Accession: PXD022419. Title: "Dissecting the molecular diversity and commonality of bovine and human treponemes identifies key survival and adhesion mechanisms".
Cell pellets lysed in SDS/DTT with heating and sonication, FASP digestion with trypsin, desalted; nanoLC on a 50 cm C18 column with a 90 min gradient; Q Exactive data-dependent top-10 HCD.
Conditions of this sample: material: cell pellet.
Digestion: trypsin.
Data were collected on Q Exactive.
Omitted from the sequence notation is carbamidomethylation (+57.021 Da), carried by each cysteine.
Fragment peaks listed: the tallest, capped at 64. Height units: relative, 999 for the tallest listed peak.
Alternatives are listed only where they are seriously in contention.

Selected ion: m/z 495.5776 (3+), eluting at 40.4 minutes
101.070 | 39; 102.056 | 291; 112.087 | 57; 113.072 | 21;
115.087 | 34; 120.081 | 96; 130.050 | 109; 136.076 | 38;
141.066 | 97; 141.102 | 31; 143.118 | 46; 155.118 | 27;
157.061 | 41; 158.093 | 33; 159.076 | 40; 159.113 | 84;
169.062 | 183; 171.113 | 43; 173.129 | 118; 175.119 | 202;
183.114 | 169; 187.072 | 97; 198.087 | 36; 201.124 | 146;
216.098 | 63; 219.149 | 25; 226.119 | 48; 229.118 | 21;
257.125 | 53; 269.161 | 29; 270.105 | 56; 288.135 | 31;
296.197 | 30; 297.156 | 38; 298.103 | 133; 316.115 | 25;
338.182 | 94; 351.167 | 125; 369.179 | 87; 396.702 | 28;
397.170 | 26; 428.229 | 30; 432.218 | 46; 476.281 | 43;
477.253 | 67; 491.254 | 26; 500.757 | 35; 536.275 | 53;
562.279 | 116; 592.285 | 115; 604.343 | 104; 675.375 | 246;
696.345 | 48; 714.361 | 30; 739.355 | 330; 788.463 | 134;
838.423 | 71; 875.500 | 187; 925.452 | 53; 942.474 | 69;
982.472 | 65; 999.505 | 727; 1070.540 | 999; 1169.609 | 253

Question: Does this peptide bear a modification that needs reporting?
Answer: No reportable modification.

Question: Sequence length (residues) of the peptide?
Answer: The peptide has 13 residues.

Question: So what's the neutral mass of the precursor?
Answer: From (m/z − 1.00728) × 3 we get 1483.711 Da.

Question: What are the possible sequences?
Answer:
* EGEVAGSVFDRYR (confidence 0.99)

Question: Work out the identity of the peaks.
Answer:
175.12	y1 +R
338.18	y2 +Y
428.23	y6^2+
942.47	y7 +S
999.51	y8 +G
1070.54	y9 +A
1169.61	y10 +V
187.07	b2 +EG
316.12	b3 +E
158.09	y1-NH3
477.25	y3-NH3
592.29	y4-NH3
739.36	y5-NH3
838.42	y6-NH3
925.45	y7-NH3
982.47	y8-NH3
491.25	y8-H2O^2+
169.06	b2-H2O
298.10	b3-H2O
397.17	b4-H2O
102.06	a1
159.08	a2
143.12	internal VA-CO
171.11	internal VA
198.09	internal AGS-H2O
201.12	internal EV-CO
216.10	internal AGS
229.12	internal EV
112.09	imm. R-NH3
120.08	imm. F
136.08	imm. Y